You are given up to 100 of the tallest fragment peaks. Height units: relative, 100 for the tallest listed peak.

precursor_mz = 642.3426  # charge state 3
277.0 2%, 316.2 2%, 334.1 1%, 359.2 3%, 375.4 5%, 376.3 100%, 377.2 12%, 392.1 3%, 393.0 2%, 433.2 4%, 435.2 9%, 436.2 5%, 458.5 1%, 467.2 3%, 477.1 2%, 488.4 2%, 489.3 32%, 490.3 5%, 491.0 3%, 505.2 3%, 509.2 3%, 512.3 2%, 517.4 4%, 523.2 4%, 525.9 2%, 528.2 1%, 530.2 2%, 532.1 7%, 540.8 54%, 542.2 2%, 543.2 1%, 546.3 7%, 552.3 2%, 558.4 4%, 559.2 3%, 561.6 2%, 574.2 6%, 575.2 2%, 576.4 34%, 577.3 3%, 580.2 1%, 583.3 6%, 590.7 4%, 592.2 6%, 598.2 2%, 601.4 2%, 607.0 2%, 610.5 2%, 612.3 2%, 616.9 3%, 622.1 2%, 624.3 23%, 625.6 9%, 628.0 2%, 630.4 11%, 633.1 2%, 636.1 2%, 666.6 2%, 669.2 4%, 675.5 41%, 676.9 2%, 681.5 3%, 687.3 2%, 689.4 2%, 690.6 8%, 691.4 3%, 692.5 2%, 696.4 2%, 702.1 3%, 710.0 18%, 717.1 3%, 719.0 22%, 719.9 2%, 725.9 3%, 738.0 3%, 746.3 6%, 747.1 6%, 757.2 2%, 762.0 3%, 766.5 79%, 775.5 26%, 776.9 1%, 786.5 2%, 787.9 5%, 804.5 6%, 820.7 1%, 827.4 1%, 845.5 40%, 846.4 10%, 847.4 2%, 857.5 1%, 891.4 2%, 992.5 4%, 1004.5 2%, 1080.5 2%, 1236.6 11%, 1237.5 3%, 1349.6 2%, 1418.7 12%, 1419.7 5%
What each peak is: y1 = 376.3, y2 = 489.3, y3 = 576.4, y4 = 689.4, y5 = 804.5, y7^2 = 540.8, y9^2 = 625.6, y10^2 = 690.6, b4 = 433.2, b5 = 546.3, b7 = 746.3, b8 = 845.5, b9 = 992.5, b11 = 1236.6, b12^2 = 675.5, b13^2 = 719.0, b14^2 = 775.5, y3-18 = 558.4, b13-18 = 1418.7, b13-18^2 = 710.0, b14-18^2 = 766.5, y1 iso1 = 377.2, y2 iso1 = 490.3, y3 iso1 = 577.3, b8 iso1 = 846.4, b11 iso1 = 1237.5, b13-18 iso1 = 1419.7
Best hit: ADM(+15.99)VIEAVFEDLSLK(+229.16)
Probability correct: 0.99
PTMs: oxidation on M3 and a TMT 6/10/11-plex tag on K15; Elemental formula: C83[13C]4H142N17[15N]O28S; Calculated monoisotopic mass: 1924.0066 Da; Mass error: -0.3 ppm; Explained intensity: 71%; Backbone bonds with an ion: 11 of 14; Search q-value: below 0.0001; Protein's organism: Homo sapiens

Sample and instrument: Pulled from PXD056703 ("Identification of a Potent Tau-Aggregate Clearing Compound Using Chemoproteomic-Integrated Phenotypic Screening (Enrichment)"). The sample analysed here came from Homo sapiens. Conditions of this sample: strain: SH-SY5Y; material: cell lysate; extract: streptavidin enrichment of probe-labelled proteins. Cleavage enzyme: trypsin. These are CID spectra acquired on Orbitrap Fusion Lumos. Expect fragment mass errors of up to 0.5 m/z.